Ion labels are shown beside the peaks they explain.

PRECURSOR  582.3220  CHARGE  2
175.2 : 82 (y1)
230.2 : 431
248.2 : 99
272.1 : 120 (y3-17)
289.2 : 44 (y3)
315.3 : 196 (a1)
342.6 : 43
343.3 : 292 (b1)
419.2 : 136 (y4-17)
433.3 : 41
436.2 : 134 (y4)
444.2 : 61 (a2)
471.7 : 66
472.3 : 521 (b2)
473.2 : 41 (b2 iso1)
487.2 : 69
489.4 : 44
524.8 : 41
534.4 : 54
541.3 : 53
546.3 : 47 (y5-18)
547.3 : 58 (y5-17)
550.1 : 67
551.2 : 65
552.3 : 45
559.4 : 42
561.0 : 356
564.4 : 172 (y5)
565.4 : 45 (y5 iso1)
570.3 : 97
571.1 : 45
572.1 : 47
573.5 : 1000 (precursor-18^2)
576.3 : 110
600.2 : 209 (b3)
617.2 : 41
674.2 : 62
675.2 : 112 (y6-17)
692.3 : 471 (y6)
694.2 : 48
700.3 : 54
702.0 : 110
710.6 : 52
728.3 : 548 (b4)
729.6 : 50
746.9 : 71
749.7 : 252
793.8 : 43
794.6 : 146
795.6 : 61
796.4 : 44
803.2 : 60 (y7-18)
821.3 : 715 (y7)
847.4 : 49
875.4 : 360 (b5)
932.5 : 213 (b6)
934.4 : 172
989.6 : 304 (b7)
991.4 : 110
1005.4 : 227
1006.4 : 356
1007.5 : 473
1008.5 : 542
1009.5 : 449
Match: (+229.16)-IEQQFGGR
ID confidence: 0.99
Close rivals: -
PTMs: a TMT 6/10/11-plex tag on the N-terminus; Theoretical neutral mass: 1162.6298 Da; Mass error: -0.3 ppm; Share of listed intensity explained: 53%; Bonds covered: 7 of 7; Protein's organism: Paratrimastix pyriformis; Measured neutral mass: 1162.629 Da

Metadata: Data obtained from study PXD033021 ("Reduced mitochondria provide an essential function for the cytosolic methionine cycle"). The sample comes from Paratrimastix pyriformis. The sample: material: cells; tmt channels: differential centrifugation subcellular fractions (LOPIT). Protein digestion was performed with trypsin. Measured on Orbitrap Fusion (CID). Fragment tolerance: 0.5 m/z.